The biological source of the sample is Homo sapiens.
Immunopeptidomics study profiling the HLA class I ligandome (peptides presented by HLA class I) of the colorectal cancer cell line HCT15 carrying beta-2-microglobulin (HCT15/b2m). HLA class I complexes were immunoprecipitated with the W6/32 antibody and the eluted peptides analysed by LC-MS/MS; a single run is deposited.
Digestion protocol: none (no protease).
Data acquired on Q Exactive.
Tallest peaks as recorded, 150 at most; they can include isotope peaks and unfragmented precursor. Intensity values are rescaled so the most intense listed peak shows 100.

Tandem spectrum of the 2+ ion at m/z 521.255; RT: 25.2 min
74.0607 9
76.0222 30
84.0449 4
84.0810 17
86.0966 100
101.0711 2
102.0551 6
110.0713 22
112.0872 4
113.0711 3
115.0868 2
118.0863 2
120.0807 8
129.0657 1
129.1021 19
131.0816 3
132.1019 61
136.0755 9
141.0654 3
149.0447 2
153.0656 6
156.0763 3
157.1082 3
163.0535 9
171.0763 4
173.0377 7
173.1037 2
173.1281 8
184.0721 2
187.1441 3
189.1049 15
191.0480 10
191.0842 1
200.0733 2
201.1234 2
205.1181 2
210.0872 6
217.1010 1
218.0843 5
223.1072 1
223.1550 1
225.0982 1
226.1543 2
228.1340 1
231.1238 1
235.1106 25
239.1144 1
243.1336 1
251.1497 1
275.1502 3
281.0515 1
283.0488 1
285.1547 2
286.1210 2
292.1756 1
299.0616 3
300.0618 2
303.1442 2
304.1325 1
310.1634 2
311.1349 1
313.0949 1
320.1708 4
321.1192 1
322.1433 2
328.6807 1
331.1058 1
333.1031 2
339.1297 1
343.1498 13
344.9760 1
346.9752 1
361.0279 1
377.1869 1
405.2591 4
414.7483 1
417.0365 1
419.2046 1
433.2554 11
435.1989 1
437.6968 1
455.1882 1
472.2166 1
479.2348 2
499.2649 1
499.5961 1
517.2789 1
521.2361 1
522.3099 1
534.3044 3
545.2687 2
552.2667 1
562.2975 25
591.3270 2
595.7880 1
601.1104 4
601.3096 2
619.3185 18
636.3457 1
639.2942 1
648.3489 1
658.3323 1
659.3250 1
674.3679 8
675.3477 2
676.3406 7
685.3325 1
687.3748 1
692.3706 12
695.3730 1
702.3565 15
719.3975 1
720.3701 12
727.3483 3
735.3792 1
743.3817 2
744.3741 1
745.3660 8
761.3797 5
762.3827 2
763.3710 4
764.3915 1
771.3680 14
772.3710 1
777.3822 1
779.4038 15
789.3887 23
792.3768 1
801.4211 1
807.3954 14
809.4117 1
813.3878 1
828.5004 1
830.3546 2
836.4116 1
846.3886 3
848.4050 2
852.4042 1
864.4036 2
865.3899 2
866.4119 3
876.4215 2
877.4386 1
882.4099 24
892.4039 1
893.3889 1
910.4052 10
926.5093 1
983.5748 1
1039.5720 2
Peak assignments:
y1 132.1019
y2 235.1106
y3 322.1433
b2 320.1708
b3 433.2554
b4 562.2975
b5 619.3185
b5^2+ 310.1634
b6 720.3701
b7 807.3954
b8 910.4052
y2-18 217.1010
y3-18 304.1325
b2-17 303.1442
b4-17 545.2687
b5-18 601.3096
b6-18 702.3565
b7-18 789.3887
b8-18 892.4039
b8-17 893.3889
a2 292.1756
a3 405.2591
a4 534.3044
a5 591.3270
a6 692.3706
a7 779.4038
a8 882.4099
int. SC-28 163.0535
int. SC-18 173.0377
int. SC 191.0480
int. LE 243.1336
immonium T 74.0607
immonium E-18 84.0449
immonium L/I 86.0966
immonium E 102.0551
immonium R-17 112.0872
immonium Y 136.0755
Proposed sequence: RYLEGTSCI (confidence 0.99)
Chemical formula: C44H72N12O15S
Bond coverage: 7 of 8
Protein match: Epiplakin (EPPK1, P58107)
Order not shown by the fragments: R1-Y2